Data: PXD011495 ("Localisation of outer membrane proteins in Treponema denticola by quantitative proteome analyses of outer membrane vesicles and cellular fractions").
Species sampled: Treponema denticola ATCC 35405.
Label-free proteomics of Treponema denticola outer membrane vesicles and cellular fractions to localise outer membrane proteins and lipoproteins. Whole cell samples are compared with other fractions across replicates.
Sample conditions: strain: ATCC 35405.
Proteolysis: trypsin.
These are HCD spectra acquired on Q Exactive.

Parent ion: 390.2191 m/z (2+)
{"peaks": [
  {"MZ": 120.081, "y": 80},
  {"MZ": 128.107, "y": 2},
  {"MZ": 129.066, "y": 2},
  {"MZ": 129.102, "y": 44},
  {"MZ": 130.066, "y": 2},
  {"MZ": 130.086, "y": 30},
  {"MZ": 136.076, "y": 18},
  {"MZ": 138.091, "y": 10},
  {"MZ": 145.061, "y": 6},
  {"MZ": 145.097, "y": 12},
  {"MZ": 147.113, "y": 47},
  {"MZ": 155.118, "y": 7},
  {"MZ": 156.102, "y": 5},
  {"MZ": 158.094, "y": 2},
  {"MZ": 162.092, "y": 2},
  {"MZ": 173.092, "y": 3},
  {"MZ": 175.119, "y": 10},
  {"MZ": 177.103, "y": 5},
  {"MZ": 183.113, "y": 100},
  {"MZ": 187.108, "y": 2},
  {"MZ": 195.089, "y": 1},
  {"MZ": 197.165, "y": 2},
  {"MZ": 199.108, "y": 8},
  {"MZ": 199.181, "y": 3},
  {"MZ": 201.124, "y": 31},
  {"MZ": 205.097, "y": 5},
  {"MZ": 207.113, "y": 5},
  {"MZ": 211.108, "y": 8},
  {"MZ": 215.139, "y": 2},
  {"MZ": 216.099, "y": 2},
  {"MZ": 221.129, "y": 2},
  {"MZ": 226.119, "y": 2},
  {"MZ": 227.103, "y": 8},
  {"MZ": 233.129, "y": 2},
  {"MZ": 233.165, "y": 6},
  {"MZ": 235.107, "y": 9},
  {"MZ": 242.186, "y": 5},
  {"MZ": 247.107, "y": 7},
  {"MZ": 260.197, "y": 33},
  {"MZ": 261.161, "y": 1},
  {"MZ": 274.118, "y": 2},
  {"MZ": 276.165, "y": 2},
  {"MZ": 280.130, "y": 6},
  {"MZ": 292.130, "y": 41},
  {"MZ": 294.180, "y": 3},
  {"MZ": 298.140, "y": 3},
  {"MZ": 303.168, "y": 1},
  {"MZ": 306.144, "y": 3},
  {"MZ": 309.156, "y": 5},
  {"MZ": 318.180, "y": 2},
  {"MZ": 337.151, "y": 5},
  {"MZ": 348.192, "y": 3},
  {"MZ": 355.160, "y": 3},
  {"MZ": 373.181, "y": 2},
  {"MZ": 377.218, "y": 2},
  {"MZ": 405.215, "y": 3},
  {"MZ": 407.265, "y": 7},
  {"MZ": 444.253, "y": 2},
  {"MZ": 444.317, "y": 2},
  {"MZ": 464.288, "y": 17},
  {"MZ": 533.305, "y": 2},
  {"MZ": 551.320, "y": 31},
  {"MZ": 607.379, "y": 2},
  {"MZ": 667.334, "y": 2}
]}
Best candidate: EVSGFLK, very strong, 98%
Mods: none
Calculated monoisotopic mass: 778.4225 Da
Share of listed intensity explained: 61%
Backbone bonds with an ion: 5 of 6
From protein: Efflux pump component MtrF (mtrF, Q73K91)
Order not shown by the fragments: E1-V2
Fragment annotation: 120.081 [immonium F], 147.113 [y1], 129.102 [y1-H2O], 292.130 [internal SGF], 260.197 [y2], 201.124 [a2], 551.320 [y5], 130.086 [y1-NH3], 464.288 [y4], 211.108 [b2-H2O], 407.265 [y3], 233.165 [internal FL-CO], 145.061 [internal SG], 177.103 [internal GF-CO], 242.186 [y2-H2O], 205.097 [internal GF], 298.140 [b3-H2O], 405.215 [internal SGFL], 355.160 [b4-H2O], 274.118 [internal SGF-H2O], 276.165 [y5^2], 187.108 [internal VS], 533.305 [y5-H2O], 318.180 [internal GFL], 261.161 [internal FL]